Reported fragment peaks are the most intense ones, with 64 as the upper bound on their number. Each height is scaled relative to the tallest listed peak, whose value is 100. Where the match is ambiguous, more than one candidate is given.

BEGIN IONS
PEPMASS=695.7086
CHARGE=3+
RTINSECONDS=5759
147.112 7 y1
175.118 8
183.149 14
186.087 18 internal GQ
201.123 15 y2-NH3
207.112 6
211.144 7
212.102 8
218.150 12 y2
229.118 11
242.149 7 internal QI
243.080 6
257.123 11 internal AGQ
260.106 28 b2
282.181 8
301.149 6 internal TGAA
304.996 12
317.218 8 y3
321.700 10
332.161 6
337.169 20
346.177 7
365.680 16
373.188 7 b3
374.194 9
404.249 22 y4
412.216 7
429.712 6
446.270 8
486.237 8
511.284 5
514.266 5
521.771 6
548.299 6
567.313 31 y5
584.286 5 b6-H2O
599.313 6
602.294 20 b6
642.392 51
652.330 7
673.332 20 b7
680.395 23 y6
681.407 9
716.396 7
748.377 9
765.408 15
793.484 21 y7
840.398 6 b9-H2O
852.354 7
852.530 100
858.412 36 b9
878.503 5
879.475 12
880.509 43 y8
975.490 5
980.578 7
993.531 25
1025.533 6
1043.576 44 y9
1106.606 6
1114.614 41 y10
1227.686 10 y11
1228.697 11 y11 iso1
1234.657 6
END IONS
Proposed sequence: VC[Carbamidomethyl]ITGAAGQIAYSLLYSVAK
How sure: 99%
Competing matches: n/a
Mods: carbamidomethylation on C2; Formula: C94H153N23O28S; Calculated monoisotopic mass: 2084.0976 Da; Precursor mass error: +3.0 ppm; Bond coverage: 15 of 19; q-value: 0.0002; Neutral mass: 2084.104 Da

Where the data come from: Digested with trypsin. Precursors were fragmented using HCD; instrument: Q Exactive HF-X.